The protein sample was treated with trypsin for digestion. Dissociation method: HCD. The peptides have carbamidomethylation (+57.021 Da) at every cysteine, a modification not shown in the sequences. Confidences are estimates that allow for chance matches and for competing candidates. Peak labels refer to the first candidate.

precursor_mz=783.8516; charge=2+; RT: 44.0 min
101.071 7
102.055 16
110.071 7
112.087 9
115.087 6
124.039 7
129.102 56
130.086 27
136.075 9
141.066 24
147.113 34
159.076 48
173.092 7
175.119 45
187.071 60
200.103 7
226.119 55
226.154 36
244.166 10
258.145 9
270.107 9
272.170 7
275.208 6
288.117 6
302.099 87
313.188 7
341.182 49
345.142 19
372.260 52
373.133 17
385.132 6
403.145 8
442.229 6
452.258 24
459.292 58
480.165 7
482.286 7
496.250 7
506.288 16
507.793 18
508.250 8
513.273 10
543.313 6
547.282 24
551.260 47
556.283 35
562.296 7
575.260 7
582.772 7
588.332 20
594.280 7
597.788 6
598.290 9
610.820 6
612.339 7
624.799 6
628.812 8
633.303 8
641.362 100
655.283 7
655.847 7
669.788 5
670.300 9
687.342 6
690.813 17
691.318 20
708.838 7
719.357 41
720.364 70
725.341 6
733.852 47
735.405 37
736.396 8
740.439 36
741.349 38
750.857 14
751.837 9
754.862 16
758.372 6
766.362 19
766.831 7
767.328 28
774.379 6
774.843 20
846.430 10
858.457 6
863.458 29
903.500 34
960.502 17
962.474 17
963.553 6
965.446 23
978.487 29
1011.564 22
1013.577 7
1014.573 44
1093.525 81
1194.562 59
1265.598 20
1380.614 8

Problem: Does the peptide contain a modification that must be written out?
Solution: Modifications to report: none.

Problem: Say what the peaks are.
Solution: immonium Q = 101.071, immonium E = 102.055, y1-18 = 129.102, y1-17 = 130.086, y1 = 147.113, a2 = 159.076, b2 = 187.071, int. DAT-18 = 270.107, y2 = 275.208, int. DAT = 288.117, b3 = 302.099, int. SPK = 313.188, a4 = 345.142, y3 = 372.260, b4 = 373.133, int. DATD = 403.145, int. ESPK = 442.229, y4 = 459.292, y5 = 588.332, y10^2 = 597.788, y10^2 13C = 598.290, y11-17^2 = 624.799, y11^2 = 633.303, y12^2 = 690.813, y12^2 13C = 691.318, y6 = 735.405, precursor-18^2 = 774.843, y7-17 = 846.430, y7 = 863.458, y8 = 978.487, y9 = 1093.525, y10 = 1194.562, y11 = 1265.598, y12 = 1380.614

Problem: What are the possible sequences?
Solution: GEDATDDQFESPKK
Probability: 99%

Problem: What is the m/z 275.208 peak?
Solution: At m/z 275.208: y2, corresponding to the last 2 residues (KK), charge 1+.

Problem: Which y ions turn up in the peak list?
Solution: y1, y2, y3, y4, y5, y6, y7, y8, y9, y10, y11 and y12.

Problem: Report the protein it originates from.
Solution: Sickle tail protein homolog (KIAA1217, Q5T5P2), residues 1558 to 1571.